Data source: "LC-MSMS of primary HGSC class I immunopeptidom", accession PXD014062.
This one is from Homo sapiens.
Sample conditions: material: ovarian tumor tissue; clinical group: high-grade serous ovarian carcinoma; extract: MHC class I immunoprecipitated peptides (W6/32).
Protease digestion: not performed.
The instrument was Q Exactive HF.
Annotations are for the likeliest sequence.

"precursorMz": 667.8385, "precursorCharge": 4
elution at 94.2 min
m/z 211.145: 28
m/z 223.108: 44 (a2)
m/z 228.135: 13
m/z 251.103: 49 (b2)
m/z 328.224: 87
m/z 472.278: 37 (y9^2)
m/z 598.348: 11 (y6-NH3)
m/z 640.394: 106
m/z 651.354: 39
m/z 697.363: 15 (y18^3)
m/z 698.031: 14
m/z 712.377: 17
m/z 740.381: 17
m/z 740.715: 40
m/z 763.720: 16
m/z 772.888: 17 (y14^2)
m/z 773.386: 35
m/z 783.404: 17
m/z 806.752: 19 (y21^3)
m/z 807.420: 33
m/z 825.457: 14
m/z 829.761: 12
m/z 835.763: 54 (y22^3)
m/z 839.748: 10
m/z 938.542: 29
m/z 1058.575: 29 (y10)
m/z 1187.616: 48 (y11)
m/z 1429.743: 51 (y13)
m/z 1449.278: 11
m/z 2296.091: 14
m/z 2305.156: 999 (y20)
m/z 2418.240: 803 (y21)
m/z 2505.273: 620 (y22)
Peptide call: YSISQERFLDELEDEAKAARARA
Confidence: 0.90
Alternatives: nothing close
PTMs: none; Molecular formula: C114H182N34O40; Monoisotopic mass: 2667.3253 Da; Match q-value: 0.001; From protein: Cytochrome c oxidase assembly factor 3 homolog, mitochondrial (COA3, Q9Y2R0); Position in protein: 77-99; Organism: Homo sapiens; Measured neutral mass: 2667.325 Da; Stretches of unproven order: S4-Q5, E6-L9, E11-L12, E15-A23